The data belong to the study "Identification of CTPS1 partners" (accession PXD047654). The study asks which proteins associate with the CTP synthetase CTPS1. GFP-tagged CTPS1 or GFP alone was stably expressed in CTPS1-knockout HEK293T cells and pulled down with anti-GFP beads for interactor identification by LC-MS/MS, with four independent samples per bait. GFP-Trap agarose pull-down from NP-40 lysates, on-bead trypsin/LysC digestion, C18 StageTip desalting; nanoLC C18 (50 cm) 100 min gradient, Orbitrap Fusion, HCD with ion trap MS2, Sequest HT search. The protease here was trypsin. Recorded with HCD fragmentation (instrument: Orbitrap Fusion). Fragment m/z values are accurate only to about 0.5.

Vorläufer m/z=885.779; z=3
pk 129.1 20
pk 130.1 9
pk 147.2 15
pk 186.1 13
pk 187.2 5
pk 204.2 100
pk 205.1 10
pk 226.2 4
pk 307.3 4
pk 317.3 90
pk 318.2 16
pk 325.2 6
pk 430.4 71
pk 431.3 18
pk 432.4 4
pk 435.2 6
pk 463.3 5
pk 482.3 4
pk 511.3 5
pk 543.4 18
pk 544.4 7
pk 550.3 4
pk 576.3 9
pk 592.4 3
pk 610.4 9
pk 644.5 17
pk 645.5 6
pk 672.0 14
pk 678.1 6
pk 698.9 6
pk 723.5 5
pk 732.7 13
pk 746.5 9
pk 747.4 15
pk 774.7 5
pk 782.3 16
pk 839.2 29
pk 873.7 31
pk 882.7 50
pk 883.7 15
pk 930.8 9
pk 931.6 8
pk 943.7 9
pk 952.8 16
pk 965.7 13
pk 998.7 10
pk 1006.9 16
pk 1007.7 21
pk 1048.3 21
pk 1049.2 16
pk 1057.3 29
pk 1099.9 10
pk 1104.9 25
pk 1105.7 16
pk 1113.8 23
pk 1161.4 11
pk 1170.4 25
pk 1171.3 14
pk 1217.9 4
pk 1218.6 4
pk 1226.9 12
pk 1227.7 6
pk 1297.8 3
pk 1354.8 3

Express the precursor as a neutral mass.
2654.315 Da; that is (m/z − 1.00728) times 3.

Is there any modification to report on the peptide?
Yes, trioxidation on C19.

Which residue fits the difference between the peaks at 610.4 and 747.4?
A difference of 137.0 is observed; it matches histidine (H), residue mass 137.1.

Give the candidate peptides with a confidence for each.
- KPVGEVHSQFSTGHANSPC[Trioxidation]TIIIGK [90%]

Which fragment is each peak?
147.2: y1, 204.2: y2, 317.3: y3, 430.4: y4, 543.4: y5, 644.5: y6, 226.2: b2, 325.2: b3, 511.3: b5, 610.4: b6, 747.4: b7, 1297.8: b12, 1354.8: b13, 678.1: b13^2, 746.5: b14^2, 782.3: b15^2, 839.2: b16^2, 882.7: b17^2, 1006.9: b19^2, 1057.3: b20^2, 1113.8: b21^2, 1170.4: b22^2, 1226.9: b23^2, 129.1: y1-18, 186.1: y2-18, 307.3: b3-18, 592.4: b6-18, 873.7: b17-18^2, 431.3: y4 13C, 544.4: y5 13C, 645.5: y6 13C